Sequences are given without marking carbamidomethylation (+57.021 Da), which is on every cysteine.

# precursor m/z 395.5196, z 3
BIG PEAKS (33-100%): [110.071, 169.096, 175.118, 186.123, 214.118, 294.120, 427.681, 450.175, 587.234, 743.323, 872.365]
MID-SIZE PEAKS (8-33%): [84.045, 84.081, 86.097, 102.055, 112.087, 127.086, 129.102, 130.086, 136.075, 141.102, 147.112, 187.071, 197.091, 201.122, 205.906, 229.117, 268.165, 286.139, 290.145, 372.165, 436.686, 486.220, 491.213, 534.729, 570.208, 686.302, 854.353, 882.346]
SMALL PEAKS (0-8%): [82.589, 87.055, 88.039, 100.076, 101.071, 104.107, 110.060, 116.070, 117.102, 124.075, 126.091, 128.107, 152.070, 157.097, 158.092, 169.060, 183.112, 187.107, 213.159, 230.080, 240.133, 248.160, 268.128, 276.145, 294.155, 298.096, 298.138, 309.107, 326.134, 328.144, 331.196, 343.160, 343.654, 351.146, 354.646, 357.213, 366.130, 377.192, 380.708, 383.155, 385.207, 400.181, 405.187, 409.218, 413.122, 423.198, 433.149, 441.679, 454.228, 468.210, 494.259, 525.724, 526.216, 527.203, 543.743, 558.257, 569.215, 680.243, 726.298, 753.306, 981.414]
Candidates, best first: {"VNVEGVHCDR": "99%"}
Calculated mass: 1183.5404 Da; Error: -2.9 ppm; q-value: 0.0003; Species: Mus musculus; Residues the ladder does not order: V1-N2
Fragment matches: {"186.123": "a(2)", "587.234": "y(4)", "743.323": "y(6)", "294.120": "y(4)^2", "450.175": "y(3)", "175.118": "y(1)", "872.365": "y(7)", "427.681": "y(7)-18^2", "214.118": "b(2)", "110.071": "immonium H", "129.102": "internal GV-28", "372.165": "y(6)^2", "197.091": "b(2)-17", "201.122": "internal VE-28", "436.686": "y(7)^2", "286.139": "internal VEG", "102.055": "immonium E", "229.117": "internal VE", "534.729": "y(9)-17^2", "486.220": "y(8)^2", "84.045": "immonium E-18", "854.353": "y(7)-18", "686.302": "y(5)", "290.145": "y(2)", "570.208": "y(4)-17", "112.087": "immonium R-17", "187.071": "internal EG", "87.055": "immonium N", "88.039": "immonium D", "343.654": "y(5)^2", "298.096": "internal HC", "413.122": "internal HCD", "268.128": "internal VEG-18", "158.092": "y(1)-17", "343.160": "internal NVE", "294.155": "internal GVH", "433.149": "y(3)-17", "726.298": "y(6)-17", "400.181": "internal NVEG", "169.060": "internal EG-18", "423.198": "internal EGVH", "157.097": "internal GV", "385.207": "internal VEGV"}

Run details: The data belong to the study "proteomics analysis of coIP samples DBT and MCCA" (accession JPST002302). The sample under study is from Mus musculus. Proteolytic enzyme: trypsin. Acquisition details: instrument Q Exactive, fragmentation HCD.